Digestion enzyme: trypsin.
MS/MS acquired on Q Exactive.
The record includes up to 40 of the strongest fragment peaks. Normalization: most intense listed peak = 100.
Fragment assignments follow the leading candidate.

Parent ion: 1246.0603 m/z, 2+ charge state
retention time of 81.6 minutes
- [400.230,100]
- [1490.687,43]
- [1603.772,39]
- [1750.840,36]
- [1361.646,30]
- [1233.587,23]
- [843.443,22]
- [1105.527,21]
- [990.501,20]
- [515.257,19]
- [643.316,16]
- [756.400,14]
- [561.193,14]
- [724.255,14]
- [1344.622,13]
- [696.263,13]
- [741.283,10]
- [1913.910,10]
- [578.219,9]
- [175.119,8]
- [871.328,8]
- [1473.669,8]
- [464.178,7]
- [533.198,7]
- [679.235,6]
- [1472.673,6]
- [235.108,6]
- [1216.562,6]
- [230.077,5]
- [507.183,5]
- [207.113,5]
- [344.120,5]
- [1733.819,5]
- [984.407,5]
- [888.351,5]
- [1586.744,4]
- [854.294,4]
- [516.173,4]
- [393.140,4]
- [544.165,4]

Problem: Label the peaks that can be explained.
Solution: 175.119 (y1); 400.230 (y3); 515.257 (y4); 643.316 (y5); 756.400 (y6); 990.501 (y8); 1105.527 (y9); 1233.587 (y10); 1361.646 (y11); 1490.687 (y12); 1603.772 (y13); 1750.840 (y14); 1913.910 (y15); 235.108 (b2); 464.178 (b4); 578.219 (b5); 741.283 (b6); 888.351 (b7); 1216.562 (y10-NH3); 1344.622 (y11-NH3); 1472.673 (y12-H2O); 1473.669 (y12-NH3); 1586.744 (y13-NH3); 1733.819 (y14-NH3); 561.193 (b5-NH3); 724.255 (b6-NH3); 871.328 (b7-NH3); 984.407 (b8-NH3); 207.113 (a2); 230.077 (internal ND); 344.120 (internal NDN); 393.140 (internal DNY); 507.183 (internal NDNY)

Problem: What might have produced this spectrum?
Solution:
- YANDNYFLEQQDFSLQDPQR (confidence 0.99)

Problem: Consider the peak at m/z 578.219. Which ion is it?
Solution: Ion: b5. m/z: 578.219. Corresponds to the first 5 residues (YANDN), charge 1+.